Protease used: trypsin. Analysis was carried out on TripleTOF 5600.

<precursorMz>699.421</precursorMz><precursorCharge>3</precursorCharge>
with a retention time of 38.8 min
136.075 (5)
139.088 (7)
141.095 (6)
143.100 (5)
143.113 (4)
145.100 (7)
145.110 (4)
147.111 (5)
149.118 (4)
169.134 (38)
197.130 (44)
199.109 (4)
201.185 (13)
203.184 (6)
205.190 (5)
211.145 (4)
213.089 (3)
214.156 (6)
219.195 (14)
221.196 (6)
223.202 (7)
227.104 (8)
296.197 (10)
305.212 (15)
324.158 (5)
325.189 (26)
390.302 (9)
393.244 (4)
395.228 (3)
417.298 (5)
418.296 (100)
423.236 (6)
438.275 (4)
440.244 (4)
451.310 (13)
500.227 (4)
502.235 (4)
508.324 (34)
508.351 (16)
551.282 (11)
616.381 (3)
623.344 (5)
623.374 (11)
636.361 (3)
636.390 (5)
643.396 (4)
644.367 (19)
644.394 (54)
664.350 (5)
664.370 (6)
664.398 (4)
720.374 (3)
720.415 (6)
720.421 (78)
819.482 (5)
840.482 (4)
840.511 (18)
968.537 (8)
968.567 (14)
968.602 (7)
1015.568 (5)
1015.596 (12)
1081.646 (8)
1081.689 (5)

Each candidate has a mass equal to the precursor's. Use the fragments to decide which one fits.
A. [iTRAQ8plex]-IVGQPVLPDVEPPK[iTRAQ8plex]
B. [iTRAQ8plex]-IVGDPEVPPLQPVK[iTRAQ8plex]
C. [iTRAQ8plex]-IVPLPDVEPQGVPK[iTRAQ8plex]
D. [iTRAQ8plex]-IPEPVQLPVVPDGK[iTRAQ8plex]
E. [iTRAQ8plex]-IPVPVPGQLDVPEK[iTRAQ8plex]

Candidate D.

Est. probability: 99%
Identified fragments: 451.310 is y1, 623.374 is y3, 720.421 is y4, 819.482 is y5, 1015.596 is y7, 418.296 is b1, 644.394 is b3, 840.511 is b5, 968.567 is b6, 1081.646 is b7, 390.302 is a1, 169.134 is internal PV-CO, 197.130 is internal PV, 199.109 is internal PE-CO, 211.145 is internal LP, 227.104 is internal PE, 296.197 is internal PVV, 551.282 is internal PEPVQ, 305.212 is cleaved tag